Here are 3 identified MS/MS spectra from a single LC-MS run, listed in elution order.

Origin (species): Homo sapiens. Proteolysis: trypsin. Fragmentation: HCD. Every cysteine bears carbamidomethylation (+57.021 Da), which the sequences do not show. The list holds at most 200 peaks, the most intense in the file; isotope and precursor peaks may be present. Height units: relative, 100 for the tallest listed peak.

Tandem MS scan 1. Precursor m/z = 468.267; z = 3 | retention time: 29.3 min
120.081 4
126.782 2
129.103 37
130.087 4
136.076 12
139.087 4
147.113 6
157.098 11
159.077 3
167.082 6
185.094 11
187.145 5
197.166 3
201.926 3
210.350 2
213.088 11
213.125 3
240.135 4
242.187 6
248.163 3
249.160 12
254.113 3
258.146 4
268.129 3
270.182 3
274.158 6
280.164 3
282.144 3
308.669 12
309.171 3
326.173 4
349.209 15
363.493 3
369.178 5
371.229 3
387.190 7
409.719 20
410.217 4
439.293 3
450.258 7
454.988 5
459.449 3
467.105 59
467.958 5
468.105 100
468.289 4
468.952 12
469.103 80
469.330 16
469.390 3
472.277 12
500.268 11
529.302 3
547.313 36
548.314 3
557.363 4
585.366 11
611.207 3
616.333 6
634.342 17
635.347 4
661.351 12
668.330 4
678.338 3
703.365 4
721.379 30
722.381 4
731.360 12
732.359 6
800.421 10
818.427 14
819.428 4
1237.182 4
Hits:
- IKQ(+0.98)TLPSSPTTTK, probability 99%
What each peak is: 147.113 (y1), 248.163 (y2), 349.209 (y3), 450.258 (y4), 547.313 (y5), 274.158 (y5++), 634.342 (y6), 721.379 (y7), 818.427 (y8), 409.719 (y8++), 242.187 (b2), 371.229 (b3), 472.277 (b4), 585.366 (b5), 129.103 (y1-H2O), 130.087 (y1-NH3), 529.302 (y5-H2O), 616.333 (y6-H2O), 308.669 (y6-H2O++), 703.365 (y7-H2O), 800.421 (y8-H2O), 157.098 (internal PS-CO), 167.082 (internal PS-H2O), 185.094 (internal PS), 258.146 (internal KQ(+0.98)), 369.178 (internal PSSP), 387.190 (internal SPTT), 309.171 (y6-H2O++ 13C), 410.217 (y8++ 13C), 548.314 (y5 13C), 635.347 (y6 13C), 722.381 (y7 13C), 819.428 (y8 13C)

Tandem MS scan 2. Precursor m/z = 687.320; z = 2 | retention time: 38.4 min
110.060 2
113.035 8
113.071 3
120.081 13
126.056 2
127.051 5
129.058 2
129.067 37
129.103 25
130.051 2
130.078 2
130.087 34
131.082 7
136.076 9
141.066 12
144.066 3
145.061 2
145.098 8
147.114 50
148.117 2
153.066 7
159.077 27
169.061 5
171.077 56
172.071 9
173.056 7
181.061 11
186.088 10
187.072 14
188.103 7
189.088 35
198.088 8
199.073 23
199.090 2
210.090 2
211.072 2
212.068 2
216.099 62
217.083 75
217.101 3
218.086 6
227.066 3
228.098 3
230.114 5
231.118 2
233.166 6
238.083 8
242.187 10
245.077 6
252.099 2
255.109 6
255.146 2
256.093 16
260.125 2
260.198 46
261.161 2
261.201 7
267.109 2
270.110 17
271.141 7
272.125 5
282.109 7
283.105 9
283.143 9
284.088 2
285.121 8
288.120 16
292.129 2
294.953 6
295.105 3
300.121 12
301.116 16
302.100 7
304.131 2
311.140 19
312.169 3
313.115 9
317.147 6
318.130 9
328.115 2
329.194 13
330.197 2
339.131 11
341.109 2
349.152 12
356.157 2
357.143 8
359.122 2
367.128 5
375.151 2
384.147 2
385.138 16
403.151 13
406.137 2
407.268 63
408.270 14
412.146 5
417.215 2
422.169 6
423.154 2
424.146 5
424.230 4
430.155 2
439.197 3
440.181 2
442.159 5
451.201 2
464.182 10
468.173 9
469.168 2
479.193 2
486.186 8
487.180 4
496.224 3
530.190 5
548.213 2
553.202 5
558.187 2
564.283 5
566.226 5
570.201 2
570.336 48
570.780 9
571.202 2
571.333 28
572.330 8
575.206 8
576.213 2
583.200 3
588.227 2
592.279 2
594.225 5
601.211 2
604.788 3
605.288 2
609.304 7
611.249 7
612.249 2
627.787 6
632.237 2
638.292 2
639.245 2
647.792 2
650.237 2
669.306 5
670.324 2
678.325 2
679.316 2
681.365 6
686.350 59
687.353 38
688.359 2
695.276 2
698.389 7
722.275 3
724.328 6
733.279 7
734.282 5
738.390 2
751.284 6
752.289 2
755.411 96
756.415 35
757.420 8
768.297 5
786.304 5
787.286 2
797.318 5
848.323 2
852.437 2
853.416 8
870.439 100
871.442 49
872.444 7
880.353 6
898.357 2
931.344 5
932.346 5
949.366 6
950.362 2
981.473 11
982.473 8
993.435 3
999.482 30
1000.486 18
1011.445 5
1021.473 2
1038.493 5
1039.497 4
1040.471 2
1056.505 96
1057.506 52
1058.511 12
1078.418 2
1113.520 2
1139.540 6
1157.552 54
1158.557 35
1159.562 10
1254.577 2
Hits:
- TN(+0.98)TGEDGQYFLK, probability 85%
- TNTGEDGQYFLK isolated at M+1, probability 15%
The 1 Da shift has two readings: isotope or deamidation.
What each peak is, assuming the first: 147.114 (y1), 260.198 (y2), 407.268 (y3), 570.336 (y4), 698.389 (y5), 755.411 (y6), 870.439 (y7), 999.482 (y8), 1056.505 (y9), 1157.552 (y10), 217.083 (b2), 318.130 (b3), 375.151 (b4), 129.103 (y1-H2O), 130.087 (y1-NH3), 242.187 (y2-H2O), 681.365 (y5-NH3), 738.390 (y6-NH3), 852.437 (y7-H2O), 853.416 (y7-NH3), 981.473 (y8-H2O), 1038.493 (y9-H2O), 1139.540 (y10-H2O), 1254.577 (y11-H2O), 627.787 (y11-H2O++), 199.073 (b2-H2O), 300.121 (b3-H2O), 357.143 (b4-H2O), 486.186 (b5-H2O), 601.211 (b6-H2O), 949.366 (b9-H2O), 189.088 (a2), 131.082 (internal TG-CO), 141.066 (internal TG-H2O), 145.061 (internal DG-CO), 159.077 (internal TG), 169.061 (internal GE-H2O), 173.056 (internal DG), 186.088 (internal GQ), 187.072 (internal GE), 227.066 (internal ED-H2O), 233.166 (internal FL-CO), 245.077 (internal ED), 261.161 (internal FL), 270.110 (internal TGE-H2O), 283.143 (internal YF-CO), 284.088 (internal GED-H2O), 288.120 (internal TGE), 292.129 (internal QY), 301.116 (internal DGQ), 302.100 (internal GED), 311.140 (internal YF), 349.152 (internal GQY), 359.122 (internal GEDG), 403.151 (internal N(+0.98)TGE), 439.197 (internal QYF), 464.182 (internal DGQY), 496.224 (internal GQYF), 120.081 (imm. F), 136.076 (imm. Y), 148.117 (y1 13C), 218.086 (b2 13C), 261.201 (y2 13C), 408.270 (y3 13C), 756.415 (y6 13C), 757.420 (y6 13C2), 871.442 (y7 13C), 872.444 (y7 13C2), 950.362 (b9-H2O 13C), 982.473 (y8-H2O 13C), 1000.486 (y8 13C), 1039.497 (y9-H2O 13C), 1057.506 (y9 13C), 1058.511 (y9 13C2), 1158.557 (y10 13C), 1159.562 (y10 13C2)

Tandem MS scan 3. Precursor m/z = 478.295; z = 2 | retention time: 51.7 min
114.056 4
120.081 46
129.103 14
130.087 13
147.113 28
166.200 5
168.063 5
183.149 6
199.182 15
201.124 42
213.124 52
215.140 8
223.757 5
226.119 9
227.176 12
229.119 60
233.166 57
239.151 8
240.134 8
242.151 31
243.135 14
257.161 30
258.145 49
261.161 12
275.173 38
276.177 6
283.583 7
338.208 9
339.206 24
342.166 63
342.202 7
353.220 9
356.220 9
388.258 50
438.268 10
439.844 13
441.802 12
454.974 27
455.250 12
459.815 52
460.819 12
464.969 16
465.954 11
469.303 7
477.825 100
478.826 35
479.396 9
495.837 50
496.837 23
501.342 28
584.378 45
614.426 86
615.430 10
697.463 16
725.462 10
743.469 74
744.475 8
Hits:
- (+42.01)-AVELIIQK, probability 99%
What each peak is: 147.113 (y1), 275.173 (y2), 388.258 (y3), 501.342 (y4), 614.426 (y5), 743.469 (y6), 114.056 (b1), 213.124 (b2), 342.166 (b3), 455.250 (b4), 129.103 (y1-H2O), 130.087 (y1-NH3), 257.161 (y2-H2O), 258.145 (y2-NH3), 725.462 (y6-H2O), 199.182 (internal LI-CO), 201.124 (internal VE-CO), 215.140 (internal EL-CO), 227.176 (internal LI), 229.119 (internal VE), 242.151 (internal IQ), 243.135 (internal EL), 338.208 (internal ELI-H2O), 342.202 (internal VEL), 356.220 (internal ELI), 469.303 (internal ELII), 276.177 (y2 13C), 615.430 (y5 13C), 744.475 (y6 13C)